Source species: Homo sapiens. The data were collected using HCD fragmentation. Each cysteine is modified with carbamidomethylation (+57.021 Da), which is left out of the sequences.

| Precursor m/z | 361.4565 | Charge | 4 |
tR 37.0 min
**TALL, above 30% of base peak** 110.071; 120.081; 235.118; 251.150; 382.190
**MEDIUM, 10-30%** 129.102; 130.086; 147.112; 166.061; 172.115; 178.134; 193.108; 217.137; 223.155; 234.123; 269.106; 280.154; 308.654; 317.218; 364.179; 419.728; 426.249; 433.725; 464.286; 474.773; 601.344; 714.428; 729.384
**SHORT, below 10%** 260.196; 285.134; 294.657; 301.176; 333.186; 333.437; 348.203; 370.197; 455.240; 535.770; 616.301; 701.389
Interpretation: LHMLPHLHFGLK, 99%
Calculated monoisotopic mass: 1441.8016 Da
Mass error: -3.3 ppm
Bonds covered: 11 of 11
Protein's organism: Homo sapiens
Precursor neutral mass: 1441.797 Da
Explained peaks: 110.07: immonium H | 120.08: immonium F | 251.15: b2 | 382.19: b3 | 235.12: int. PH | 317.22: y3 | 130.09: y1-NH3 | 364.18: b3-H2O | 129.10: y1-H2O | 147.11: y1 | 464.29: y4 | 223.16: a2 | 269.11: int. HM | 601.34: y5 | 426.25: y7 2+ | 729.38: b6 | 714.43: y6 | 474.77: y8 2+ | 455.24: int. LHFG | 285.13: int. HF | 701.39: a6 | 333.44: y11 4+ 13C | 260.20: y2 | 301.18: y5 2+ | 348.20: int. LPH | 333.19: y11 4+